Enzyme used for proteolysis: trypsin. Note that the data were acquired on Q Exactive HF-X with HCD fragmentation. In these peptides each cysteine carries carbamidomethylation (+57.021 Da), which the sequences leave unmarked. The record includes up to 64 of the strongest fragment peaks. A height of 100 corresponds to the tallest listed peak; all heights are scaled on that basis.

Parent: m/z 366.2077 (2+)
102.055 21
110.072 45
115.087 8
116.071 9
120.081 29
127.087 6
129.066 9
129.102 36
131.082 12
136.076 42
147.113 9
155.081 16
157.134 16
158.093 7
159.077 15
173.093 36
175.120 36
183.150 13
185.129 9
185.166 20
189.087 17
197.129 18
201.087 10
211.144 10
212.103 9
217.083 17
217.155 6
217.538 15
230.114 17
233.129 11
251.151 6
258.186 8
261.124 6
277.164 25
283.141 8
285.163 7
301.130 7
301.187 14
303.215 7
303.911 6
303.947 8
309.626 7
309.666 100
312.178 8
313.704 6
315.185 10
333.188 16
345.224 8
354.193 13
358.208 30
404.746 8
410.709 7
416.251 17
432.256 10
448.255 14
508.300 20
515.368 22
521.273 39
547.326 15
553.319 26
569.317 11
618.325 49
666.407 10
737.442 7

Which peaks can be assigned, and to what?
147.113 (y1) | 301.187 (y3) | 358.208 (y4) | 521.273 (y5) | 618.325 (y6) | 309.666 (y6²⁺) | 211.144 (b2) | 129.102 (y1-H2O) | 183.150 (a2) | 212.103 (int GPG) | 136.076 (immonium Y)

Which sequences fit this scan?
LPYGPGK 0.99

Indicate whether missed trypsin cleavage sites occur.
Count: 0.